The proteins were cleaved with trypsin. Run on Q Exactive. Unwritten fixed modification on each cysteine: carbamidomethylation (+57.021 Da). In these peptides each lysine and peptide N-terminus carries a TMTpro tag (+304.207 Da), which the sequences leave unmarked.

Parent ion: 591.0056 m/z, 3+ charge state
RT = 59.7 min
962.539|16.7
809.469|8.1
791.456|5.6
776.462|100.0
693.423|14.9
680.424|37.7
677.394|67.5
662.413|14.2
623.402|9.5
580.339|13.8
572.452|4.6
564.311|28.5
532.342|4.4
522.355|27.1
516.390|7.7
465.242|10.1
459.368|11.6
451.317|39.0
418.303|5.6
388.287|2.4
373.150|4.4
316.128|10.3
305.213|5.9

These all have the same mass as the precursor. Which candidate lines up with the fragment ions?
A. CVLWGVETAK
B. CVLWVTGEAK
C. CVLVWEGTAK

Answer: C

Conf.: confident, 99%
Annotation:
  451.317 y1
  522.355 y2
  623.402 y3
  680.424 y4
  809.469 y5
  465.242 b1
  564.311 b2
  677.394 b3
  776.462 b4
  962.539 b5
  662.413 y4-H2O
  791.456 y5-H2O
  316.128 internal WE
  373.150 internal WEG
  305.213 intact tag